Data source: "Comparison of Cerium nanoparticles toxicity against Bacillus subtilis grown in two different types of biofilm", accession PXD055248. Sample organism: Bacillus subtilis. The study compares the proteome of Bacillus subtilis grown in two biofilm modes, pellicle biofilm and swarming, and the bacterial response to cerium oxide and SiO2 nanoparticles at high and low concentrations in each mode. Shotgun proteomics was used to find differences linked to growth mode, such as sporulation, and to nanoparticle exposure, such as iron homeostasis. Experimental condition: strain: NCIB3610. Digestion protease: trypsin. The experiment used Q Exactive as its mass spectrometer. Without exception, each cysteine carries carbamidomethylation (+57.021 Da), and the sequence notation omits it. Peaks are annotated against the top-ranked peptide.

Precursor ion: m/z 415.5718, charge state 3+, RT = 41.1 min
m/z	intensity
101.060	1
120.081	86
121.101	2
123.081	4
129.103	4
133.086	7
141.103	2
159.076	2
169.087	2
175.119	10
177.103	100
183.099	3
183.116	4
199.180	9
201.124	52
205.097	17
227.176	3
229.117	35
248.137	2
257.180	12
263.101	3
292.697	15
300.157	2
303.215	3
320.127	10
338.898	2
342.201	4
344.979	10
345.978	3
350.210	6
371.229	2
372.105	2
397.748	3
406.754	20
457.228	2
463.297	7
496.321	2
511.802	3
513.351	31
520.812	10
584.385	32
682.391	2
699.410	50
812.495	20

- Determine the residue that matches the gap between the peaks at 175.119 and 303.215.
  The separation is 128.096, consistent with lysine (K) at residue mass 128.095.

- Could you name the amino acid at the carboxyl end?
  Arginine (R)

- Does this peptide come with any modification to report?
  No modifications to list.

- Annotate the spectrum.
  120.081  F immonium
175.119  y1
177.103  a2
199.180  internal LL-CO
201.124  internal DL-CO
205.097  b2
227.176  internal LL
229.117  internal DL
257.180  y4++
263.101  internal FD
292.697  y5++
300.157  internal LDA
303.215  y2
320.127  b3
342.201  internal DLL
350.210  y6++
397.748  y7-H2O++
406.754  y7++
457.228  internal DLLD
463.297  y8++
496.321  y4-NH3
511.802  y9-H2O++
513.351  y4
520.812  y9++
584.385  y5
682.391  y6-NH3
699.410  y6
812.495  y7

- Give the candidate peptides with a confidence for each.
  {"GFDLLDAPIKR": "almost certain, 99%"}